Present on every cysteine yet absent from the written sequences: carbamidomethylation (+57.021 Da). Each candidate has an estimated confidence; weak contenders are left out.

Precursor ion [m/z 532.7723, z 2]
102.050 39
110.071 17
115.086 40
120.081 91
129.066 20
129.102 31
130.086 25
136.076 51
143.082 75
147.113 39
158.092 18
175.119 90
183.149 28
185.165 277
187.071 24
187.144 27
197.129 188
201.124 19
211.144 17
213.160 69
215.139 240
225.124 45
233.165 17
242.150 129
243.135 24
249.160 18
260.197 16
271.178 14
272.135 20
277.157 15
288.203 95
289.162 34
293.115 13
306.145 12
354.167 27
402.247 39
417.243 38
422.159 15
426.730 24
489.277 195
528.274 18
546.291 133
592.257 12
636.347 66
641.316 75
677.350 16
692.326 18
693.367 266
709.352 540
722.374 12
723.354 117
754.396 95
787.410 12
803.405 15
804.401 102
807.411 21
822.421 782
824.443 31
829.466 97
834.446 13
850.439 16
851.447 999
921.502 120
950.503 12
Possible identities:
1. EIEGFSLNR | 99%
PTMs: none
Calculated mass: 1063.5298 Da
Backbone bonds with an ion: 7 of 8
Measured neutral mass: 1063.530 Da
Stretches of unproven order: E1-I2
Interpreted peaks: 120.081 imm. F, 158.092 y1-NH3, 175.119 y1, 215.139 a2, 225.124 b2-H2O, 243.135 b2, 272.135 y2-NH3, 289.162 y2, 354.167 b3-H2O, 402.247 y3, 489.277 y4, 636.347 y5, 693.367 y6, 804.401 y7-H2O, 822.421 y7
Likely interfering peptide: AAVLYEELR, charge 2, m/z 532.29; its peaks: 143.082 b2, 242.150 b3, 288.203 y2, 546.291 y4, 709.352 y5, 921.502 y7

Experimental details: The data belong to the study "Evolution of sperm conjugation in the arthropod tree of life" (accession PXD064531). Conditions of this sample: organism: Cuerna striata; material: spermatostyles (pooled from several males); extract: SDS-PAGE gel slice, in-gel tryptic digest; fraction: gel slice 3. The protease here was trypsin. Acquisition instrument: Orbitrap Fusion Lumos.